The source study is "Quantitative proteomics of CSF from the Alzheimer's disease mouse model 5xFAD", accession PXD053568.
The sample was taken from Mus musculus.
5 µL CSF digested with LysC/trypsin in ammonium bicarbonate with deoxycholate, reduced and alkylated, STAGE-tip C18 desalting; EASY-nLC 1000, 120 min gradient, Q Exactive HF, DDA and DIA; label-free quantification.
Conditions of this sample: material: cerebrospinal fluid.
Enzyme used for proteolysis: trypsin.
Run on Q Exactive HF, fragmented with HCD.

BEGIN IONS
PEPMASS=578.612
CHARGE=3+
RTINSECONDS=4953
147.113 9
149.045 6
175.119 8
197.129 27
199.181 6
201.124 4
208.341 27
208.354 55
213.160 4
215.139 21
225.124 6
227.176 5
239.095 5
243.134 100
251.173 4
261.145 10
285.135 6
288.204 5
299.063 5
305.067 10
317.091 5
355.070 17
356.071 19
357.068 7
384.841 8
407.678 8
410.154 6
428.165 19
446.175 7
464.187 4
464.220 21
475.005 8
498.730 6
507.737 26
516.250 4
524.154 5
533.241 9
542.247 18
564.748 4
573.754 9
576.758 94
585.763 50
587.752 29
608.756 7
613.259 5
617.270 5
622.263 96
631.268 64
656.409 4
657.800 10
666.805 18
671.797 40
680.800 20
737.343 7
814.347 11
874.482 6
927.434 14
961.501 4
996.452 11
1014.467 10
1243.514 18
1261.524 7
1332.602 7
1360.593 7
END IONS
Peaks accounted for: 261.145 is y2+, 285.135 is b2+, 814.347 is b6+, 407.678 is b6++, 927.434 is b7+, 464.220 is b7++, 1014.467 is b8+, 507.737 is b8++, 587.752 is b9++, 1261.524 is b10+, 631.268 is b10++, 1360.593 is b11+, 680.800 is b11++, 737.343 is b12++, 243.134 is y2-H2O+, 996.452 is b8-H2O+, 498.730 is b8-H2O++, 1243.514 is b10-H2O+, 622.263 is b10-H2O++, 671.797 is b11-H2O++, 1332.602 is a11+, 201.124 is LS internal, 213.160 is VL internal
Potential peptides:
1) HFRDEELSC(cam)SVLEL, probability 0.99
Monoisotopic mass: 1732.8090 Da
Bonds covered: 8 of 13
Precursor neutral mass: 1732.814 Da
Specificity: one end was not made by the enzyme